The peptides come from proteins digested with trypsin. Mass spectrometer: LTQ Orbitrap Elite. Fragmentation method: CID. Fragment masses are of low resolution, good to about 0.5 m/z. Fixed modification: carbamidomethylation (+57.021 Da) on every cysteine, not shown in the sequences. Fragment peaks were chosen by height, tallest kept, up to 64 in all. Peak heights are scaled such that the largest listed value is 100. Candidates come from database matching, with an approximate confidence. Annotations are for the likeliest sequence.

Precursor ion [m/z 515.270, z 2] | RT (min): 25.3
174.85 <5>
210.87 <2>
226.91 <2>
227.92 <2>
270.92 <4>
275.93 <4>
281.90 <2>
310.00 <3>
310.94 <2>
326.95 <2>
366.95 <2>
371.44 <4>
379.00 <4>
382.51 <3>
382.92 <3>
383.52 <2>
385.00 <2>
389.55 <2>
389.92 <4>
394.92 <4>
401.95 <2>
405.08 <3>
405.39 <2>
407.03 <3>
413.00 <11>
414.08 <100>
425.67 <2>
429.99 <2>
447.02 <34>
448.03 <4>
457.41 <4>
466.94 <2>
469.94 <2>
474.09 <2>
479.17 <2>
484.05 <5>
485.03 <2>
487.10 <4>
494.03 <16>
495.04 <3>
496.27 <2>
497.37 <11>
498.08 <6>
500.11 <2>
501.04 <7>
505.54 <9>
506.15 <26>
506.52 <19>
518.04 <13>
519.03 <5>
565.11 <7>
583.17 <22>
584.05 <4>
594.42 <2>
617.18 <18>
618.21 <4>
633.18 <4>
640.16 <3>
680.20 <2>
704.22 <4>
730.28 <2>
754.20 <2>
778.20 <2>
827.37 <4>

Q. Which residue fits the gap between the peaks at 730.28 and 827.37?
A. Taking the difference yields 97.09, in agreement with proline (P), residue mass 97.05.

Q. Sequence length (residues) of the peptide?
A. 10 residues long.

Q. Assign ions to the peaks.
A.
275.93  y2 +TR
447.02  y4 +GN
518.04  y5 +A
617.18  y6 +V
730.28  y7 +L
827.37  y8 +P
414.08  y8++
413.00  b4
583.17  b6 +VA
640.16  b7 +G
754.20  b8 +N
500.11  y5-H2O
501.04  y5-NH3
281.90  b3-H2O
394.92  b4-H2O
494.03  b5-H2O
565.11  b6-H2O
385.00  a4
484.05  a5
506.15  parent-H2O++
448.03  y4 13C
495.04  b5-H2O 13C
519.03  y5 13C
584.05  b6 13C
618.21  y6 13C

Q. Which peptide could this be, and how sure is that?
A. DSPLVAGNTR, 99%

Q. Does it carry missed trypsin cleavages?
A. No site was missed.

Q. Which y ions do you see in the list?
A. y2, y4, y5, y6, y7 and y8.

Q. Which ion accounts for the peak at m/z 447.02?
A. Assignment for m/z 447.02: y4, i.e. the last 4 residues (GNTR), charge 1+.